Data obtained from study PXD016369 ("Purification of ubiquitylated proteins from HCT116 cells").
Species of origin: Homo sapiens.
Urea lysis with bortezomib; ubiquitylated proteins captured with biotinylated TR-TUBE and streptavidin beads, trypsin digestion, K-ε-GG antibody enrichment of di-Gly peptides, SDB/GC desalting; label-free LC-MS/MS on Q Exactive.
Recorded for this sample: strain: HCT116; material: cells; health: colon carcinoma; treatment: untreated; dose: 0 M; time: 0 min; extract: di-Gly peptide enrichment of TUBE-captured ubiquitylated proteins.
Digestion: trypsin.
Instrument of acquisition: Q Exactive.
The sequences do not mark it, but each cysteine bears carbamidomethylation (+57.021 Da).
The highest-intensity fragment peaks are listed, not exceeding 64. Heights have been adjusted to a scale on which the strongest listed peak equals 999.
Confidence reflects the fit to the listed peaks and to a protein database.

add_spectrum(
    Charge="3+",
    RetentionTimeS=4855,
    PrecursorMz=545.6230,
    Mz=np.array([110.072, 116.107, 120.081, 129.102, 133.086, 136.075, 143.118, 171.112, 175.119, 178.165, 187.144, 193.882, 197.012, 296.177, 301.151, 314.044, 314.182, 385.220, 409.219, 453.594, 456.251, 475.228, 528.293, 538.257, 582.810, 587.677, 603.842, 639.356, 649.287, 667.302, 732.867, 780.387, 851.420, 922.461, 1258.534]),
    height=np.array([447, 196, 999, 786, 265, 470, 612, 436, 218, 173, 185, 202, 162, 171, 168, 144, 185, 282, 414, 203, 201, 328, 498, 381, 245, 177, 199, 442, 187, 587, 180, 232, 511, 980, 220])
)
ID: VASAAAK[+114.0429]AALEEFSR
Match confidence: firm
Close rivals: -
Theoretical neutral mass: 1633.8424 Da
Intensity explained: 55%
Organism: Homo sapiens
Precursor neutral mass: 1633.847 Da
Fragment annotation:
120.081: imm. F
922.461: y8
143.118: a2
667.302: y5
851.420: y7
171.112: b2
409.219: y3
538.257: y4
385.220: int. AAK[+114.0429]
582.810: y9²⁺
780.387: y6
175.119: y1
649.287: y5-H2O
314.182: int. AK[+114.0429]
732.867: y13²⁺
301.151: int. ASAA